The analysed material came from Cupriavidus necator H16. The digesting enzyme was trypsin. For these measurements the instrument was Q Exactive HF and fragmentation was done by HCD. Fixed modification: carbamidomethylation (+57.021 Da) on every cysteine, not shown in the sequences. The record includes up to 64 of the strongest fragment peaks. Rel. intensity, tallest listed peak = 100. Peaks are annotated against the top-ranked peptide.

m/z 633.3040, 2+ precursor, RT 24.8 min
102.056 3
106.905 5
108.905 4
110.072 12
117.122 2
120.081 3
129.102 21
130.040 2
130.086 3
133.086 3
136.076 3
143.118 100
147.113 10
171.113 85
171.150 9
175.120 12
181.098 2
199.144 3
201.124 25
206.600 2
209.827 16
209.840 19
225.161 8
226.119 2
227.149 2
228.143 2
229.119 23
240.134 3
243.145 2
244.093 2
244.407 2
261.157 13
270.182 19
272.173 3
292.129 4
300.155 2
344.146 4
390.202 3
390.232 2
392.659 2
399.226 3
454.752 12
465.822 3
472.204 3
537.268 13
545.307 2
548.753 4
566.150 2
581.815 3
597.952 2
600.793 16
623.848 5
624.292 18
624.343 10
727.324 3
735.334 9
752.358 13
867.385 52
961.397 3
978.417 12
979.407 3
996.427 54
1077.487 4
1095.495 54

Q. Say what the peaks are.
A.
102.056	Imm-E
120.081	Imm-F
129.102	y1-H2O
130.086	y1-NH3
143.118	a2
147.113	y1
171.113	b2
171.150	int. VV-CO
199.144	int. VV
201.124	int. VE-CO
229.119	int. VE
243.145	y2-H2O
244.093	int. DQ
261.157	y2
270.182	b3
344.146	int. VED
390.202	y3
399.226	b4
472.204	int. VEDQ
537.268	y4
735.334	y6-NH3
752.358	y6
867.385	y7
978.417	y8-H2O
979.407	y8-NH3
996.427	y8
1077.487	y9-H2O
1095.495	y9

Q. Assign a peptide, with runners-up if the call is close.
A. AVVEDQSFENK
Certainty: confident, 99%

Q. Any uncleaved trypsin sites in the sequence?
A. No site was missed.